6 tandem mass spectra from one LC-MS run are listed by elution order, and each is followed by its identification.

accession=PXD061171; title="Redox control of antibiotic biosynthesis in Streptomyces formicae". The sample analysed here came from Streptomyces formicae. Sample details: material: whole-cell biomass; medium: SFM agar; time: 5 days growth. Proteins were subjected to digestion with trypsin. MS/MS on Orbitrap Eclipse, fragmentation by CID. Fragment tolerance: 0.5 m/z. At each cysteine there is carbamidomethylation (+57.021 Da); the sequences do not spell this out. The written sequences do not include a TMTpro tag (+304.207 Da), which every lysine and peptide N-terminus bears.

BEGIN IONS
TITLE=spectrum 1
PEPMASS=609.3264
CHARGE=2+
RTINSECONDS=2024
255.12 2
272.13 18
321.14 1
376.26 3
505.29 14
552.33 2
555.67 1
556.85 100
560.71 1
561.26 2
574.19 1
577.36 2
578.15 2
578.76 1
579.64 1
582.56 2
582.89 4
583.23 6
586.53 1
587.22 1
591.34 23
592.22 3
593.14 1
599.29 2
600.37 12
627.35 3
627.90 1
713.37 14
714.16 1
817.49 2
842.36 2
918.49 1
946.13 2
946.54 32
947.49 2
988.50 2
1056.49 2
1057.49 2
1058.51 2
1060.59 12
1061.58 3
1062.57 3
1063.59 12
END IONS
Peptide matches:
1) AEPGSAEPR, probability 0.99
Explained peaks: b7 (946.54), y2 (272.13), y7 (713.37), b2 (505.29), p-H2O++ (600.37), b1 (376.26), b7 M+1 (947.49), y2-NH3 (255.12)

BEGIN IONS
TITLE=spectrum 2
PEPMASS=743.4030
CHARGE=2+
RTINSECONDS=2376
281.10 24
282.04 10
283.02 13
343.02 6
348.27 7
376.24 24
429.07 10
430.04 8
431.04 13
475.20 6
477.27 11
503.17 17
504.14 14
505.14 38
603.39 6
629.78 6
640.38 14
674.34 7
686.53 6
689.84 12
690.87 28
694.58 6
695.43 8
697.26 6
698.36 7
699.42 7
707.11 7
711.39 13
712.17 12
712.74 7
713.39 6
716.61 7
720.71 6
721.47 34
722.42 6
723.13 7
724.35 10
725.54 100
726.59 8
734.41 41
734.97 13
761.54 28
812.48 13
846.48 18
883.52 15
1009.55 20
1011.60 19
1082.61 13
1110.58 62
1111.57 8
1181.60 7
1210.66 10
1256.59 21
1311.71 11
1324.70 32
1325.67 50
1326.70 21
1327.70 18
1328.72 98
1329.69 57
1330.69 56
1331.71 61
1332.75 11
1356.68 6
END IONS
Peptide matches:
1) ATYTAAQAQTR, probability 0.99
Explained peaks: y10 (1110.58), p-H2O++ (734.41), y9++ (505.14), b1 (376.24), y9 (1009.55), b7 (1011.60), y8 (846.48), b6 (883.52), b3 (640.38), b8 (1082.61), b5 (812.48), b10 (1311.71), b2 (477.27), b9 (1210.66), y10 M+1 (1111.57), a1 (348.27), y6 (674.34), y5 (603.39), y4 (475.20)

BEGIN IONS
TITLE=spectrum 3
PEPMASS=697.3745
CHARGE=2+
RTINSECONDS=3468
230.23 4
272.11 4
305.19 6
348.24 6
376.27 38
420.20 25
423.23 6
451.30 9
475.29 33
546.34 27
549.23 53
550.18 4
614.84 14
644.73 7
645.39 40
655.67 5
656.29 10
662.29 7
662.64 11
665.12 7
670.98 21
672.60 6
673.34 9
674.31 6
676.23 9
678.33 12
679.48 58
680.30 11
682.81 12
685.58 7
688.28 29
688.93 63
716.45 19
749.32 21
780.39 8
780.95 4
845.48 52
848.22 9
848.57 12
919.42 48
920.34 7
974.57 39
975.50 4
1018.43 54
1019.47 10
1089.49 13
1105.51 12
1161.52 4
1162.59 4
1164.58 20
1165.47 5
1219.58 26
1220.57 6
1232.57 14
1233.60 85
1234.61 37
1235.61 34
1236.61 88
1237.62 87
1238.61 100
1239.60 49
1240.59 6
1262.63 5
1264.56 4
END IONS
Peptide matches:
1) AVAVAEEMNR, probability 0.99
Explained peaks: y9 (1018.43), y4 (549.23), b6 (845.48), y8 (919.42), b4 (645.39), b7 (974.57), b1 (376.27), b2 (475.29), p-H2O++ (688.28), b3 (546.34), b9 (1219.58), y3 (420.20), y6 (749.32), b5 (716.45), y5 (678.33), b8 (1105.51), y7 (848.57), y9 M+1 (1019.47), y8-H2O++ (451.30), y8 M+1 (920.34), b9 M+1 (1220.57), a1 (348.24), y2-NH3 (272.11), y4 M+1 (550.18), b7 M+1 (975.50)

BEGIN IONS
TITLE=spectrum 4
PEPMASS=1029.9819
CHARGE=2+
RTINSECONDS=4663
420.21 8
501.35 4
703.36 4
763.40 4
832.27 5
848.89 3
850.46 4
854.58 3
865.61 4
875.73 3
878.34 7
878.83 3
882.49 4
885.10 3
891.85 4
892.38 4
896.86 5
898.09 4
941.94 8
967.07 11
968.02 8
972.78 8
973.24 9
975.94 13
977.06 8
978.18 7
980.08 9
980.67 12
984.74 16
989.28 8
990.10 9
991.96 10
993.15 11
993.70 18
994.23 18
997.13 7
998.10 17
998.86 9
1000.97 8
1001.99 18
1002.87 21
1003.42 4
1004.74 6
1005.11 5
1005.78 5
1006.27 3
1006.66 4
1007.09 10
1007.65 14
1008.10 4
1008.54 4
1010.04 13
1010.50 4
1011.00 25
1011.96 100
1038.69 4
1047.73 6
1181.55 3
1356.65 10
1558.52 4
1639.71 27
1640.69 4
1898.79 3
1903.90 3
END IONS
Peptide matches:
1) DPADFTDDDFDAAIAR, probability 0.90
Explained peaks: y15 (1639.71), y9 (993.70), y12 (1356.65), b1 (420.21), y8 (878.34), b5-H2O (832.27), b4 (703.36), y5 (501.35), b5 (850.46), a7 (1038.69), b11 (1558.52), y15 M+1 (1640.69), y7 (763.40), b8 (1181.55)

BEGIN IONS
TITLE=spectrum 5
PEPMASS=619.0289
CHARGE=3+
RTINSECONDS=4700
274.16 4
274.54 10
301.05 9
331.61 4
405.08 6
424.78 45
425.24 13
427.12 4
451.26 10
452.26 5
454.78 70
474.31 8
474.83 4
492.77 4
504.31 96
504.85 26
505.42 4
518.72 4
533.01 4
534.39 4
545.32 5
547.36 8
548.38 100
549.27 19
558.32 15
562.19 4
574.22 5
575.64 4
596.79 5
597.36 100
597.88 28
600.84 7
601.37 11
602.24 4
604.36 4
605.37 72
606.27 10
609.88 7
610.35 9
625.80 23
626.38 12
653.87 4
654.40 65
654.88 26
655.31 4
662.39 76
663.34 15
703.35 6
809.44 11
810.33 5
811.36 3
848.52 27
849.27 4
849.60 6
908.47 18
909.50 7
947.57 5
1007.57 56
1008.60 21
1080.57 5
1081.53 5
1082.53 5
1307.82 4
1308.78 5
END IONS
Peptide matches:
1) AGYVNVVWGGPK, probability 0.99
Explained peaks: y2 (548.38), b8++ (597.36), b7++ (504.31), y4 (662.39), y3 (605.37), b6++ (454.78), b10++ (654.40), b7 (1007.57), y5++ (424.78), y5 (848.52), b9++ (625.80), b7 M+1 (1008.60), y2 M+1 (549.27), b6 (908.47), y4 M+1 (663.34), b5 (809.44), y1 (451.26), y3 M+1 (606.27), y6++ (474.31), b6 M+1 (909.50), y6 (947.57), b5 M+1 (810.33), b10 (1307.82)

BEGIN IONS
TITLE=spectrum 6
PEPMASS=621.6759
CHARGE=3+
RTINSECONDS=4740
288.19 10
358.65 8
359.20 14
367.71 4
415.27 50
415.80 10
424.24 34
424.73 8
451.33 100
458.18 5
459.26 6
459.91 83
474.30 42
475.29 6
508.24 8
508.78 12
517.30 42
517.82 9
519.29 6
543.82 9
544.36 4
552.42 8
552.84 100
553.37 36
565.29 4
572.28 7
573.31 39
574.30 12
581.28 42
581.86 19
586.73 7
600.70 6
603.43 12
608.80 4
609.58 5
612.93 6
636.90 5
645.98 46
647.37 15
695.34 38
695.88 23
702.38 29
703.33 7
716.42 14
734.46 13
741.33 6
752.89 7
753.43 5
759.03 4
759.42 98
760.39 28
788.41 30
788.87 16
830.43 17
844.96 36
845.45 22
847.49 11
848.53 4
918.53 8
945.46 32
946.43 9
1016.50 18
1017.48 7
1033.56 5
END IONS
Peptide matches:
1) TLQSLADAGEVDALR, probability 0.99
Explained peaks: b8++ (552.84), y7 (759.42), b10++ (645.98), b9++ (581.28), y4 (474.30), b7++ (517.30), y5 (573.31), b11++ (695.34), b14++ (844.96), y9 (945.46), b13++ (788.41), y6 (702.38), y7 M+1 (760.39), y10 (1016.50), y8 (830.43), b3 (647.37), y3 (359.20), b4-H2O (716.42), b4 (734.46), y5 M+1 (574.30), y10++ (508.78), b5 (847.49), y8++ (415.80), y2 (288.19), b8-H2O++ (543.82), y9 M+1 (946.43), b6 (918.53), b9-H2O++ (572.28), y6 M+1 (703.33), b12++ (752.89), y10 M+1 (1017.48), b2 (519.29), y4 M+1 (475.29), b7 (1033.56), b10-H2O++ (636.90), y12++ (608.80), b5 M+1 (848.53), y11++ (565.29)